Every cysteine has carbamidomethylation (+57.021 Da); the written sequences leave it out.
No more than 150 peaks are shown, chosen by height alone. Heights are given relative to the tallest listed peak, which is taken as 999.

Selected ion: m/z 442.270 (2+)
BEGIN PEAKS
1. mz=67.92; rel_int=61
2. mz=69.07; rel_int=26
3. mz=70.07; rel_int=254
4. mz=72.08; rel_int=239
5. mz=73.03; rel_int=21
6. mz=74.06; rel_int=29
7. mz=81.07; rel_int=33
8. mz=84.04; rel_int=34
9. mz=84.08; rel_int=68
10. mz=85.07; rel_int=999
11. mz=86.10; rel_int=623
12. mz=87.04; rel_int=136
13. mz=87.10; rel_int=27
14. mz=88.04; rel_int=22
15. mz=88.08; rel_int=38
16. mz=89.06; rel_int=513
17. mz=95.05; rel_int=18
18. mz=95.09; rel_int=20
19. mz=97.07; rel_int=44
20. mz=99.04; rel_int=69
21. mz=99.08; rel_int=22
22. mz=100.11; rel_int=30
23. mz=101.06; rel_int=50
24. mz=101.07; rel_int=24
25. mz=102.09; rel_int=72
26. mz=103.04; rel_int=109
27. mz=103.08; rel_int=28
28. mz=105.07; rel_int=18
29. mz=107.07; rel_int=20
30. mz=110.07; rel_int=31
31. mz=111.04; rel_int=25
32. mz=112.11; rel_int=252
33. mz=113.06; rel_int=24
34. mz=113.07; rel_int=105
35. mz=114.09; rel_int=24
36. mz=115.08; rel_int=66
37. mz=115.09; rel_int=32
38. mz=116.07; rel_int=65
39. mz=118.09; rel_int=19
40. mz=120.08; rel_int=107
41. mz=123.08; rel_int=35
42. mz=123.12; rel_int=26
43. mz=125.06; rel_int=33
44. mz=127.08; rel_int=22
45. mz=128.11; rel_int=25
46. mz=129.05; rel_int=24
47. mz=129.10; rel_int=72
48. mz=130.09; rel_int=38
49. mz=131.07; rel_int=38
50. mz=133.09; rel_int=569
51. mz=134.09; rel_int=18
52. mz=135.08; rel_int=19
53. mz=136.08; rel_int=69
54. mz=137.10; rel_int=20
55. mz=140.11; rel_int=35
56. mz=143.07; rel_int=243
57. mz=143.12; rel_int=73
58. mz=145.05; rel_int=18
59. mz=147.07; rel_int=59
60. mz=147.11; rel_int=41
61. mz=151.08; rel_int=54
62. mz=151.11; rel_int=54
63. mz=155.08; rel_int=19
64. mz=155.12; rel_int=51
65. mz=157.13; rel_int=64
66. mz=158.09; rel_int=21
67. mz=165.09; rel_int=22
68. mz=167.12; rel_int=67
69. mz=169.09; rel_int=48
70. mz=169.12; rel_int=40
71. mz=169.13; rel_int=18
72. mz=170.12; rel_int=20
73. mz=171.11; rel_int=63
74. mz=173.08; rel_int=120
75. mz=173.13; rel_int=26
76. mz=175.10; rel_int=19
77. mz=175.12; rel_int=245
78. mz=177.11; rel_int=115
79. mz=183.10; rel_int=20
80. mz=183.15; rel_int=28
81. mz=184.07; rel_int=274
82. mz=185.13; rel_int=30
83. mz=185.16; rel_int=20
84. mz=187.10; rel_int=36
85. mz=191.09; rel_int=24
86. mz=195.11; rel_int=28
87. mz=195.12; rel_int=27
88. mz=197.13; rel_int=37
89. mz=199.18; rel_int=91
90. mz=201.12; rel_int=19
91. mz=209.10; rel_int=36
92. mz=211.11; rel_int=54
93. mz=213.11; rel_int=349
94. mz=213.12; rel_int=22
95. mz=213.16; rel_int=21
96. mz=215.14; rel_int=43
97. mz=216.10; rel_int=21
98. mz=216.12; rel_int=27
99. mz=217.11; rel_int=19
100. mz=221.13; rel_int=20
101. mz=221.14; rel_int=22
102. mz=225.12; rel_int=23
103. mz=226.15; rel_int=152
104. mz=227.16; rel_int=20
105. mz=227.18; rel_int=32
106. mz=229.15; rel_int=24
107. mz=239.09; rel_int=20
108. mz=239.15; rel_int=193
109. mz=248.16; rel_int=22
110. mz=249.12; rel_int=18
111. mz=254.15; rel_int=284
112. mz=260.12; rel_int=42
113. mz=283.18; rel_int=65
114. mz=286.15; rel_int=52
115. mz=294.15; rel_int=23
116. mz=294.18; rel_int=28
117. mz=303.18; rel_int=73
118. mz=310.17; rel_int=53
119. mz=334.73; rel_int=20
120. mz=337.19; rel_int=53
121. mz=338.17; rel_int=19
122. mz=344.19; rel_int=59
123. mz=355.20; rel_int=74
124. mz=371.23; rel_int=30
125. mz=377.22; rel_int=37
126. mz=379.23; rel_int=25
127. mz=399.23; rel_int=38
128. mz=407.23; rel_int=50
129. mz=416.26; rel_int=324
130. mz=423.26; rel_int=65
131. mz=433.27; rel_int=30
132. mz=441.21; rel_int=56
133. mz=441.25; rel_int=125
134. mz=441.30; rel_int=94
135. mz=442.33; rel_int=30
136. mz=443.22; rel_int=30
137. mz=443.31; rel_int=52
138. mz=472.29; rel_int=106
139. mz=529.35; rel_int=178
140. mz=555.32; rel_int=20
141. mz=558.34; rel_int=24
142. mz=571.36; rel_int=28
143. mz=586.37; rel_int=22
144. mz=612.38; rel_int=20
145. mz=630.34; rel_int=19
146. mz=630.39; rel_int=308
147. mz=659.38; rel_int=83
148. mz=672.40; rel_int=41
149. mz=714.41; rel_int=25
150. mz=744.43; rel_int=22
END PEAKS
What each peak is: y1 (175.12); y2 (303.18); y3 (416.26); y4 (529.35); y5 (630.39); y6 (744.43); b1 (140.11); b2 (254.15); b3 (355.20); y1-NH3 (158.09); y2-NH3 (286.15); y3-NH3 (399.23); y5-H2O (612.38); b3-H2O (337.19); b3-NH3 (338.17); a1 (112.11); a2 (226.15); precursor-H2O²⁺ (433.27); imm. T (74.06); imm. Q-NH3 (84.04); imm. L/I (86.10); imm. Q (101.07); imm. L/I isotope (87.10); a2 isotope (227.16)
Hits: {"(+26.02)-LNTLLQR": "90%"}
Matched intensity: 26%
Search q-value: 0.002
Observed mass: 882.525 Da
Order not fixed by the main ion series: none

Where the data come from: Species listed for the study: Homo sapiens and Mus musculus. The sample: strain: C2 myotubes; material: myotube lysate pull-down eluate (gel band). Digestion of the proteins employed trypsin. Spectrometer: Q Exactive. Multiply charged fragments may be listed at their singly charged m/z, since the data were charge-deconvoluted.